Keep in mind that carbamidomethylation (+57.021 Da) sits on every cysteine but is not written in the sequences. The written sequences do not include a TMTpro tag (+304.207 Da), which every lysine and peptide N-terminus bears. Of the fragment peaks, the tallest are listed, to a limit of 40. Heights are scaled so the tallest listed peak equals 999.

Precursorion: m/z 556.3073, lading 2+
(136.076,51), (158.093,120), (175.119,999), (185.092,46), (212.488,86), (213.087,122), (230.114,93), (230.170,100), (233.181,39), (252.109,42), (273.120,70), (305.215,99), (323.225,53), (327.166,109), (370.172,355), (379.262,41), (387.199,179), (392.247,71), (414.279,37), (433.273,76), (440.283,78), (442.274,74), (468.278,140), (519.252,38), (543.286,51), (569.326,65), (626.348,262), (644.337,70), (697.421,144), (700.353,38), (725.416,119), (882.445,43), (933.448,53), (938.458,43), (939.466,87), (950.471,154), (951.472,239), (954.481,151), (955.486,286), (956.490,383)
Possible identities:
* YTGVPDR	very high
PTMs: only the fixed ones
Chemical formula: C43[13C]7H79N11[15N]2O15
Monoisotopic mass: 1110.5994 Da
Share of listed intensity explained: 56%
Backbone bonds with an ion: 5 of 6
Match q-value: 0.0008
Precursor neutral mass: 1110.600 Da
Residues whose order the peaks leave open: P5-D6
What each peak is:
(136.076,51) "imm. Y", (158.093,120) "y1-NH3+", (175.119,999) "y1+", (185.092,46) "internal PD-CO", (212.488,86) "none", (213.087,122) "internal PD", (230.114,93) "none", (230.170,100) "none", (233.181,39) "none", (252.109,42) "none", (273.120,70) "y2-NH3+", (305.215,99) "intact tag", (323.225,53) "none", (327.166,109) "none", (370.172,355) "y3-NH3+", (379.262,41) "none", (387.199,179) "y3+", (392.247,71) "none", (414.279,37) "none", (433.273,76) "none", (440.283,78) "a1+", (442.274,74) "none", (468.278,140) "b1+", (519.252,38) "none", (543.286,51) "y5+", (569.326,65) "b2+", (626.348,262) "b3+", (644.337,70) "y6+", (697.421,144) "a4+", (700.353,38) "none", (725.416,119) "b4+", (882.445,43) "none", (933.448,53) "none", (938.458,43) "none", (939.466,87) "none", (950.471,154) "none", (951.472,239) "none", (954.481,151) "none", (955.486,286) "none", (956.490,383) "none"

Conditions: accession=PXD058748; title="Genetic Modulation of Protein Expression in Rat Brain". Sample species: Rattus norvegicus. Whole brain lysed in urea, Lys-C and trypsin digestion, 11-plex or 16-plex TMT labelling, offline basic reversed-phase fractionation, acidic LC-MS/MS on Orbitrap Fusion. Sample details: material: whole brain. Peptides were produced with trypsin as the protease. Note that the data were acquired on Orbitrap Fusion with HCD fragmentation.